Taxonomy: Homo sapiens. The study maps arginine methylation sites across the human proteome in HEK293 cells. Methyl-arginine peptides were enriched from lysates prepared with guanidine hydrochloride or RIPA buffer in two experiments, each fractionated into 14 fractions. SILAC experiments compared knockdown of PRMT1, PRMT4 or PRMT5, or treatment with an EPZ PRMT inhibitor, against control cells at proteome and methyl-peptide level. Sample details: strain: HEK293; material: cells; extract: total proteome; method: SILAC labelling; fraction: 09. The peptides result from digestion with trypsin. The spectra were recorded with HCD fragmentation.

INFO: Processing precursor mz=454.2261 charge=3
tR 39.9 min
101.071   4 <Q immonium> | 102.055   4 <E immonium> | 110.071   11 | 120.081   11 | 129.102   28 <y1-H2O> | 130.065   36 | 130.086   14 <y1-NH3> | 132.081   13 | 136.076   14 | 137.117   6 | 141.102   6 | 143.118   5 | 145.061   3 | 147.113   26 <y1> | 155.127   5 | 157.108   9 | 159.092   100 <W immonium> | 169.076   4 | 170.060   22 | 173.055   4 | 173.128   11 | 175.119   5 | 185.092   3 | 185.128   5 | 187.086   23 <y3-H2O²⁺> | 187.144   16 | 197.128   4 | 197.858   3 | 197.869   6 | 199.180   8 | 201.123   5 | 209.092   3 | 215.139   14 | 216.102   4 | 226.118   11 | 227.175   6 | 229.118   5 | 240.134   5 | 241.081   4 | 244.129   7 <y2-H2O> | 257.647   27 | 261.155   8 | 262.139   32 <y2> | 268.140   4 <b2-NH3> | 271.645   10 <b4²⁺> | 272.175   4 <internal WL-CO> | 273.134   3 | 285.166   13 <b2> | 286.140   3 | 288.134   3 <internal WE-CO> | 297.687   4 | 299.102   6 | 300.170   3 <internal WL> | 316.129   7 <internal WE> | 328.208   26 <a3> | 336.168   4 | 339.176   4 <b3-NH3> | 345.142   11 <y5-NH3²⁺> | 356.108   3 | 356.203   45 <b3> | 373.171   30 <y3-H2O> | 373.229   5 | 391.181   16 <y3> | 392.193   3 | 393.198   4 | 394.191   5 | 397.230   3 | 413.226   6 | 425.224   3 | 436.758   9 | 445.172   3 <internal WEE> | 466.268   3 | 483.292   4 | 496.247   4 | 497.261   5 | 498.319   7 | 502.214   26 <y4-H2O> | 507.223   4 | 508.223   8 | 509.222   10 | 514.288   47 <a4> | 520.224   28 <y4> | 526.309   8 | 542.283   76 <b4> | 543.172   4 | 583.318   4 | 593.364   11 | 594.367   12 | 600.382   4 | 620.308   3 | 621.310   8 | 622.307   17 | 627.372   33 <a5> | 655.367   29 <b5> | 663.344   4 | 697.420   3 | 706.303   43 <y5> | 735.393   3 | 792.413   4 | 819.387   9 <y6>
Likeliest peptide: RQAWLWEEDK
ID confidence: 0.99
Mods: none | Formula: C62H89N17O18 | Theoretical neutral mass: 1359.6571 Da | Error: -0.5 ppm | Explained intensity: 59% | From protein: Telomeric repeat-binding factor 1 (TERF1, P54274) | Location: 380-389 | Residues the ladder does not order: R1-Q2